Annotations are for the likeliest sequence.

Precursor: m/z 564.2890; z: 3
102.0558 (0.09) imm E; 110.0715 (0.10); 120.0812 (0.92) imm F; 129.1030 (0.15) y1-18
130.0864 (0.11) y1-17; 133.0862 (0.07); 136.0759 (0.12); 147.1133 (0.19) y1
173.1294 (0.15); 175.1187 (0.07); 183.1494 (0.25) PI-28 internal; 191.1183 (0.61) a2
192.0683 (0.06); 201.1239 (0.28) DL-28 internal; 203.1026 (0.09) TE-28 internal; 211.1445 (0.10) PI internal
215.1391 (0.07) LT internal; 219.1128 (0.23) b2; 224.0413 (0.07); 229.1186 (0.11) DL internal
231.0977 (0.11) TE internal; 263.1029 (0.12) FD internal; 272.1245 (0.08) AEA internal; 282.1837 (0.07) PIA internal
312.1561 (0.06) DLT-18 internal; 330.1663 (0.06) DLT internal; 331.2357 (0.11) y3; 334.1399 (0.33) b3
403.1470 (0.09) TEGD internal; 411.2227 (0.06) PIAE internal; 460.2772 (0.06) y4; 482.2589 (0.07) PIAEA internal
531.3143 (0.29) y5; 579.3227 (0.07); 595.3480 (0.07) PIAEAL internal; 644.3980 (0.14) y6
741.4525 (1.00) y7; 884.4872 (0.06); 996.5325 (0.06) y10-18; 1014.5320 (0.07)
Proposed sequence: AFDLTEGDTPIAEALK, near certain
Modified residues: none; Chemical formula: C75H119N17O27; Calculated monoisotopic mass: 1689.8461 Da; Precursor error: -0.6 ppm; Explained intensity: 88%; Bond coverage: 8 of 15; Organism: Bacillus subtilis; Measured neutral mass: 1689.845 Da; Residues whose order the peaks leave open: A1-F2, L4-T9, A14-L15

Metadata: The sample is from Bacillus subtilis subsp. subtilis str. 168. Experimental condition: strain: 168. The protease used was trypsin. Measurements were performed with Q Exactive as the instrument.